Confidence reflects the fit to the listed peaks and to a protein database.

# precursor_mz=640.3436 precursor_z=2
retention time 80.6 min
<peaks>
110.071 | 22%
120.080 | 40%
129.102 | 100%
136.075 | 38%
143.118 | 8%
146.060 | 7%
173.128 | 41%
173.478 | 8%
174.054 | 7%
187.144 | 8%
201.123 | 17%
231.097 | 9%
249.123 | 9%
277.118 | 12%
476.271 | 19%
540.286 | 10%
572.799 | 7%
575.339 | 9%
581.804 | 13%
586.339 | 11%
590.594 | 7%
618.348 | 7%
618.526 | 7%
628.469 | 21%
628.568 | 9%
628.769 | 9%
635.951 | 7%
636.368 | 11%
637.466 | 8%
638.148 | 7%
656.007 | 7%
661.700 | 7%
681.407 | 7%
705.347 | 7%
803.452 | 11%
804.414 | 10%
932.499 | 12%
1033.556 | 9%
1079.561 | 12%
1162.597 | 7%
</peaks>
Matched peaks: 476.27 -> y4, 575.34 -> y5 +V, 803.45 -> y7 +EV, 1079.56 -> y9 +FE, 540.29 -> y9^2, 201.12 -> b2 +SI, 705.35 -> b6, 804.41 -> b7 +V, 932.50 -> b8 +K, 1033.56 -> b9 +T, 1162.60 -> b10 +E, 581.80 -> b10^2, 572.80 -> b10-H2O^2, 173.13 -> a2, 120.08 -> immonium F
Interpretation: SIFEEVVKTEV
Probability: 99%
Modifications: none
Chemical formula: C58H94N12O20
Calculated monoisotopic mass: 1278.6707 Da
Mass error: +1.5 ppm
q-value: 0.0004
Species: Homo sapiens
Stretches of unproven order: S1-I2, F3-E4, E5-V6

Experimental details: Organism: Homo sapiens. The study characterises the HLA class I immunopeptidome of an Ewing sarcoma cell line expressing HLA-A*02:01 to find presented epitopes of the tumour-associated antigen LOXHD1. Cells were analysed before and after interferon gamma exposure, and the eluted peptides were fractionated into pools before LC-MS. Experimental condition: run type: fraction series; strain: SK-N-MC expressing HLA-A*02:01; material: cells; health: Ewing sarcoma; treatment: interferon gamma; dose: 100 IU/mL; time: 24 h; extract: HLA class I peptides (bb7.2 immunoprecipitation); fraction: 8. Was there a digestion step? No, the peptides were measured without protease treatment. The fragmentation method was HCD, and the measurements were made on Orbitrap Fusion.